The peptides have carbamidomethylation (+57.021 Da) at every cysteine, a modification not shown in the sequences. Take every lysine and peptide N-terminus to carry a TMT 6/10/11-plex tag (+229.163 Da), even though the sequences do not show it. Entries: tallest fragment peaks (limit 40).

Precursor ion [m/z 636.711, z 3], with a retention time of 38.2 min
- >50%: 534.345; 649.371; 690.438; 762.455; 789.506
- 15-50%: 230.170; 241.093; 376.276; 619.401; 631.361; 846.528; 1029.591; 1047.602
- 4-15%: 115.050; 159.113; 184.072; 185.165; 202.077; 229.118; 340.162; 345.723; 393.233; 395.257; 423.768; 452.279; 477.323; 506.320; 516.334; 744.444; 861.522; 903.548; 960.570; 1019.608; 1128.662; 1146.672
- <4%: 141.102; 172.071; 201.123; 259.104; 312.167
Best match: YLLAVGGGSVIDGTK - 0.99
PTMs: only the fixed ones
Monoisotopic mass: 1907.1134 Da
Cleavages seen: 14 of 14
Neutral mass: 1907.111 Da
Cleavage: one end was not made by the enzyme
Identified fragments:
  690.438 b4
  649.371 y4
  534.345 y3
  789.506 b5
  762.455 y5
  1029.591 b9-H2O
  619.401 b3
  376.276 y1
  1047.602 b9
  230.170 cleaved tag
  846.528 b6
  631.361 y4-H2O
  506.320 b2
  477.323 y2
  960.570 b8
  744.444 y5-H2O
  903.548 b7
  516.334 y3-H2O
  393.233 b1
  115.050 internal GG
  1019.608 a9
  1128.662 b10-H2O
  1146.672 b10
  861.522 y6
  229.118 internal ID
  172.071 internal GGG
  259.104 internal GGGS
  201.123 internal ID-CO

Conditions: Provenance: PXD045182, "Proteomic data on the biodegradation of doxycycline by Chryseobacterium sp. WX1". Sampled organism(s): Chryseobacterium sp. P567. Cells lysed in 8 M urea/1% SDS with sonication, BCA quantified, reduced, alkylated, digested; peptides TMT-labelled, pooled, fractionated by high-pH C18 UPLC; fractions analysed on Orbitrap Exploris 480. Recorded for this sample: strain: WX1; material: cells; time: 24 h; medium: doxycycline degradation medium. Digestion protease: trypsin. Peptides were fragmented with HCD and the spectra were recorded on Orbitrap Exploris 480.